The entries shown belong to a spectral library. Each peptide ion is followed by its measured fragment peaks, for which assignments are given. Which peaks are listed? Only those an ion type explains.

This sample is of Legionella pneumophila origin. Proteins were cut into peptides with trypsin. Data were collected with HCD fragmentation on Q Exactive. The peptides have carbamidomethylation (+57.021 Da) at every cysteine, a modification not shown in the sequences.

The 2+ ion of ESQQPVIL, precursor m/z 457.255
101.072 / 21 "immonium Q",
102.056 / 9 "a1",
132.102 / 100 "y1",
199.072 / 9 "b2-18",
245.186 / 58 "y2",
310.213 / 11 "int(PVI)",
325.188 / 12 "int(QPV)",
327.131 / 42 "b3-18",
344.157 / 24 "int(SQQ)",
345.141 / 13 "b3",
441.309 / 7 "y4",
455.189 / 49 "b4-18",
473.200 / 45 "b4",
552.242 / 12 "b5-18",
570.253 / 16 "b5",
651.311 / 9 "b6-18",
669.322 / 19 "b6"
Match probability: 98%

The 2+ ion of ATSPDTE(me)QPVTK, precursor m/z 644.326
129.102 / 10 "y1-18",
130.086 / 6 "y1-17",
145.097 / 20 "a2",
147.113 / 15 "y1",
155.081 / 41 "b2-18",
157.097 / 15 "int(SP-28)",
173.092 / 17 "b2",
185.092 / 21 "int(SP)",
213.087 / 26 "int(PD)",
217.082 / 3 "int(DT)",
230.150 / 5 "y2-18",
242.113 / 48 "b3-18",
248.160 / 31 "y2",
272.124 / 4 "int(E(me)Q)",
282.108 / 24 "int(SPD-18)",
296.124 / 3 "int(PDT-18)",
298.176 / 5 "int(PVT)",
300.119 / 10 "int(SPD)",
314.134 / 9 "int(PDT)",
401.166 / 5 "int(TSPD)",
444.282 / 80 "y4",
505.762 / 27 "y9-18(2+)",
514.767 / 100 "y9(2+)",
549.277 / 22 "y10-18(2+)",
554.329 / 6 "y5-18",
555.313 / 11 "y5-17",
558.282 / 33 "y10(2+)",
572.341 / 15 "y5",
585.252 / 14 "int(PDTE(me)Q)",
715.398 / 27 "y6",
816.446 / 58 "y7",
913.464 / 6 "y8-18",
931.473 / 52 "y8",
1010.515 / 3 "y9-18",
1028.526 / 68 "y9",
1115.558 / 23 "y10"
Match probability: 90%

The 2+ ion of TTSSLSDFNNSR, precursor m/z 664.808
147.076 / 5 "int(SS-28)",
173.128 / 13 "int(SL-28)",
175.071 / 6 "int(SS)",
175.108 / 66 "a2",
175.119 / 10 "y1",
185.092 / 36 "b2-18",
201.123 / 9 "int(SL)",
203.103 / 64 "b2",
262.151 / 9 "y2",
272.124 / 27 "b3-18",
359.156 / 28 "b4-18",
376.194 / 9 "y3",
377.166 / 7 "b4",
472.241 / 6 "b5-18",
490.236 / 20 "y4",
511.238 / 5 "y9-18(2+)",
554.755 / 5 "y10-18(2+)",
637.305 / 70 "y5",
752.332 / 55 "y6",
822.336 / 6 "y7-17",
952.448 / 52 "y8",
1021.469 / 4 "y9-18",
1039.480 / 48 "y9",
1108.502 / 8 "y10-18",
1109.492 / 5 "y10-17",
1126.512 / 100 "y10"
Match probability: 99%